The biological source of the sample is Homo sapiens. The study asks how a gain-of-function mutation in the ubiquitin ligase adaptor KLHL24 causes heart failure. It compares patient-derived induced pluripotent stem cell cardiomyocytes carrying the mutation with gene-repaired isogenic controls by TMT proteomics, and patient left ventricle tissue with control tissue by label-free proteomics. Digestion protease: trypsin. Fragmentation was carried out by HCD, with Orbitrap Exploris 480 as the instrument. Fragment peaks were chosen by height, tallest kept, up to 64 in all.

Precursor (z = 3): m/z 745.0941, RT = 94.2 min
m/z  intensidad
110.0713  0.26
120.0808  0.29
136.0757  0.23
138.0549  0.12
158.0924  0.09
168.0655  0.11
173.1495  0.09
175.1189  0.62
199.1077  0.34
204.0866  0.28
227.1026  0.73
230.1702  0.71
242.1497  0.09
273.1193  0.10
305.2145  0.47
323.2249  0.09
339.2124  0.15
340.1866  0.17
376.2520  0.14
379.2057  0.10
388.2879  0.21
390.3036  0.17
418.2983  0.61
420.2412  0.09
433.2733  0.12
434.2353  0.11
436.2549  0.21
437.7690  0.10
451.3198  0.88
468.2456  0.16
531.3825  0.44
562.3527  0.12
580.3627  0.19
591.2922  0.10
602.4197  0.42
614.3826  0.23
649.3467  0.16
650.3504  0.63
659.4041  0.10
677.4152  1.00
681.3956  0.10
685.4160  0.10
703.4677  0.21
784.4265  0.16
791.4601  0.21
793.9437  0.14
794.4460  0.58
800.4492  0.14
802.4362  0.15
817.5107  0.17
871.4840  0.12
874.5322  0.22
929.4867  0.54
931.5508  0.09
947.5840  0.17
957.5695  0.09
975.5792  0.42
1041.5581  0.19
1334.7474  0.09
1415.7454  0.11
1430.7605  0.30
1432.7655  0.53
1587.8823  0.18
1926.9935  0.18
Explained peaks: 451.32: y1 +K[+304.2071]; 580.36: y2 +E; 677.42: y3 +P; 339.21: y3++; 791.46: y4 +N; 418.30: b1 +[+304.2071]-L; 531.38: b2 +I; 602.42: b3 +A; 703.47: b4 +T; 817.51: b5 +N; 874.53: b6 +G; 975.58: b7 +T; 562.35: y2-H2O; 659.40: y3-H2O; 957.57: b7-H2O; 390.30: a1; 947.58: a7; 273.12: int. TNG; 340.19: int. PEL; 468.25: int. PELQ; 305.21: cleaved tag
First choice: [+304.2071]-LIATNGTPELQNPEK[+304.2071]
Confidence: very high
Modified residues: a TMTpro tag on the N-terminus and a TMTpro tag on K15
Calculated monoisotopic mass: 2232.2611 Da
Precursor mass error: -0.3 ppm
Bond coverage: 11 of 14
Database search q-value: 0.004
Termini: one end was not made by the enzyme
Order taken from the database: P8-Q11